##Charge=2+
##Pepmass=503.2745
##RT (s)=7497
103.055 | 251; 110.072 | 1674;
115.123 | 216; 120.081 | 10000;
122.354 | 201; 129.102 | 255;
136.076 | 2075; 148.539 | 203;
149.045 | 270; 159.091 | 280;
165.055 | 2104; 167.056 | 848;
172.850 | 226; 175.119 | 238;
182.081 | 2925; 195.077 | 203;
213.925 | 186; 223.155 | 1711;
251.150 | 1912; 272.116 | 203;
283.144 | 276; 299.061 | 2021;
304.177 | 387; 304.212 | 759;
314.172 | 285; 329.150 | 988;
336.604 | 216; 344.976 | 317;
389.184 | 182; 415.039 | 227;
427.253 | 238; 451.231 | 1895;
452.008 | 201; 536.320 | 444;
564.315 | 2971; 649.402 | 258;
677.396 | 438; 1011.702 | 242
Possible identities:
#1 HIAELIFY, firm
Mass error: +1.3 ppm | Backbone bonds with an ion: 5 of 7 | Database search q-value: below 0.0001 | Protein's organism: Homo sapiens | Termini: one end was not made by the enzyme | Stretches of unproven order: H1-I2, A3-E4
Fragment assignments: y1 (182.081), y2 (329.150), b2 (251.150), b4 (451.231), b5 (564.315), b6 (677.396), b3-H2O (304.177), a2 (223.155), a5 (536.320), a6 (649.402), IAE internal (314.172), IAEL internal (427.253), imm. H (110.072), imm. F (120.081), imm. Y (136.076)

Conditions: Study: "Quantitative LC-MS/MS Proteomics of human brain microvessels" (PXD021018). Species sampled: Homo sapiens. The sample: material: brain microvessels; extract: tryptic peptides (FASP). Digest: trypsin. Mass spectrometer: Q Exactive HF. Fragmentation method: HCD.